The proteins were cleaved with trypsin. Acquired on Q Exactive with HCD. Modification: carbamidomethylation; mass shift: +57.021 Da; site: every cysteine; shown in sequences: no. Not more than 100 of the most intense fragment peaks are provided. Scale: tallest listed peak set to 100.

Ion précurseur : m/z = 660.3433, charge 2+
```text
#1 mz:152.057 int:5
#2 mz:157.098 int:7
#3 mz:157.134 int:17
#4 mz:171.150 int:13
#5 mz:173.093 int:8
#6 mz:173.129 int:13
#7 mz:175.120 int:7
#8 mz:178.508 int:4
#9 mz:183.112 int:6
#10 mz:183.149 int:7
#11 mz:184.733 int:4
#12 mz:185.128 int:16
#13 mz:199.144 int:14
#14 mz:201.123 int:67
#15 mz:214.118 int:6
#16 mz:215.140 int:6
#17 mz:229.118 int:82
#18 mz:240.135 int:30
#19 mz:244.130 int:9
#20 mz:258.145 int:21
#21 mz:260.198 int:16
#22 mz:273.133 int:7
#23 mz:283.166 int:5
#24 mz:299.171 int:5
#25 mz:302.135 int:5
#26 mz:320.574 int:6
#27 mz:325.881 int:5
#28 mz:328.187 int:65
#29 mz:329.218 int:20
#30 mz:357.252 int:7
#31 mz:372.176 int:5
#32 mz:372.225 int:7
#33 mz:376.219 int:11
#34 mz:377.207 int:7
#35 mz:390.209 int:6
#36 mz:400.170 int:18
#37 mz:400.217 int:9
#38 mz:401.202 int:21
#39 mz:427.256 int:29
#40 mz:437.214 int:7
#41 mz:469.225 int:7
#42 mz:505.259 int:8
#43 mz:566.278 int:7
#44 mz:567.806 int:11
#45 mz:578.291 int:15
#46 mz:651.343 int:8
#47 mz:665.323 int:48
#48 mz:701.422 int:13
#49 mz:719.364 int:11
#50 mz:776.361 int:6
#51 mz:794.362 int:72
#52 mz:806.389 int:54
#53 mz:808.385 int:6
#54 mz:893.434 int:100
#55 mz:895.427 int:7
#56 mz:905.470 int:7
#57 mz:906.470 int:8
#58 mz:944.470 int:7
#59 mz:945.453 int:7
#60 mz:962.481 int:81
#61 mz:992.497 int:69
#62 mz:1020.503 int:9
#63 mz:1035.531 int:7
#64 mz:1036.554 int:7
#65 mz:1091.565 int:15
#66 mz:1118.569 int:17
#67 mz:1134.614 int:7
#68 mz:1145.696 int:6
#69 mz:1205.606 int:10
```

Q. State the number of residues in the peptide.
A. Length: 12 residues.

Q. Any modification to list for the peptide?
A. The answer is no.

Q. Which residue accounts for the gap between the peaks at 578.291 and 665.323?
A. The match is serine (S): gap 87.032, residue mass 87.032.

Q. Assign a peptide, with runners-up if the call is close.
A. DIVVVESSTSQR
P(correct): 0.99

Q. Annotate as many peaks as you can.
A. 171.150 int(VV-CO) | 175.120 y1 | 199.144 int(VV) | 201.123 a2 | 229.118 b2 | 328.187 b3 | 390.209 y3 | 427.256 b4 | 578.291 y5 | 651.343 precursor-H2O++ | 665.323 y6 | 776.361 y7-H2O | 794.362 y7 | 893.434 y8 | 992.497 y9 | 1091.565 y10

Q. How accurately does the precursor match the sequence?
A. m/z calculated: 660.3437. Resulting error: -0.6 ppm.

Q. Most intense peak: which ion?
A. Peak m/z 893.434 -> y8: the last 8 residues (VESSTSQR), charge 1+.

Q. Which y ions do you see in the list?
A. y1, y3, y5, y6, y7, y8, y9 and y10.

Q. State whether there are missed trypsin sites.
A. Missed cleavages: none.